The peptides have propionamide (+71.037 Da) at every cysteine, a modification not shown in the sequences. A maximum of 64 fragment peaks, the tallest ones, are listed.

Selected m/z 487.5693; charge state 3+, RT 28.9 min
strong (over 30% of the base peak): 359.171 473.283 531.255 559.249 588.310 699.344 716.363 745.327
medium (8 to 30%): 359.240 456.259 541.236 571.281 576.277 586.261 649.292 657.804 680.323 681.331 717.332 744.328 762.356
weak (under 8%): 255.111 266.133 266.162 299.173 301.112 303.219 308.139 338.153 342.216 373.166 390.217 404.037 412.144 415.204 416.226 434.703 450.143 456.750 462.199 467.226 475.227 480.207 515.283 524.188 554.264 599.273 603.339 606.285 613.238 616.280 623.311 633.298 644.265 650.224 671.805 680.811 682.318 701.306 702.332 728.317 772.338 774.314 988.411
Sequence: TDRDAWQDNALR
Reliability: near certain
Molecular formula: C60H93N21O22
Theoretical neutral mass: 1459.6804 Da
Mass error: +3.9 ppm
Explained intensity: 67%
Protein match: Microtubule-actin cross-linking factor 1, isoforms 1/2/3/4/5 (MACF1, Q9UPN3)
Species: Homo sapiens
Neutral mass: 1459.686 Da
Stretches of unproven order: D2-A5, A10-R12
Labelled peaks:
588.310 → y5
559.249 → b5
699.344 → y6-17
716.363 → y6
745.327 → b6
531.255 → a5
473.283 → y4
717.332 → a6
359.240 → y3
456.259 → y4-17
541.236 → b5-18
680.323 → y11(2+)
571.281 → y5-17
988.411 → b8
671.805 → y11-17(2+)
373.166 → b6(2+)
301.112 → internal DNA
299.173 → internal NAL
342.216 → y3-17

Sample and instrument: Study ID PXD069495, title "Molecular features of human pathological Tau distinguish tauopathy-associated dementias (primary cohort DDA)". Organism: Homo sapiens. Sample details: material: cerebral cortex; clinical group: chronic traumatic encephalopathy; extract: sarkosyl-insoluble fraction. For digestion, trypsin was used. MS/MS acquired on timsTOF Pro.